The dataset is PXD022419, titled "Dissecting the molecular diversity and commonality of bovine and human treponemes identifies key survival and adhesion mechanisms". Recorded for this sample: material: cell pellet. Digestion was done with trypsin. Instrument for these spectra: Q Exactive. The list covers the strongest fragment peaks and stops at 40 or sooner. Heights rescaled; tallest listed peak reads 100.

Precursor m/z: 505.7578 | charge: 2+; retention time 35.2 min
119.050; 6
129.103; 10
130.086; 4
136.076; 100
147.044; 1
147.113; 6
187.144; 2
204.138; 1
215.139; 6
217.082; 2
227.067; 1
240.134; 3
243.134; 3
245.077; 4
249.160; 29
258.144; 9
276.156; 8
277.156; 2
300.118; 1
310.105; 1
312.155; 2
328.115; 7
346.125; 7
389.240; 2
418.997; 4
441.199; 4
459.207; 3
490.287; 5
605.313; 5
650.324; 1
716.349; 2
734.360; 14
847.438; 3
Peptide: YLEDTLEK - 0.99
Modified residues: none; Theoretical neutral mass: 1009.4968 Da; Bond coverage: 7 of 7; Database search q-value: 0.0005; Protein: Cytidylate kinase (cmk, A0AA87NSD3); Precursor neutral mass: 1009.501 Da; Stretches of unproven order: none
Matched peaks:
mz,ion
147.113,y1
276.156,y2
389.240,y3
490.287,y4
605.313,y5
734.360,y6
847.438,y7
277.156,b2
129.103,y1-H2O
130.086,y1-NH3
258.144,y2-H2O
716.349,y6-H2O
249.160,a2
187.144,TL-CO internal
215.139,TL internal
217.082,DT internal
227.067,ED-H2O internal
243.134,LE internal
245.077,ED internal
328.115,EDT-H2O internal
346.125,EDT internal
459.207,LEDT internal
136.076,Imm-Y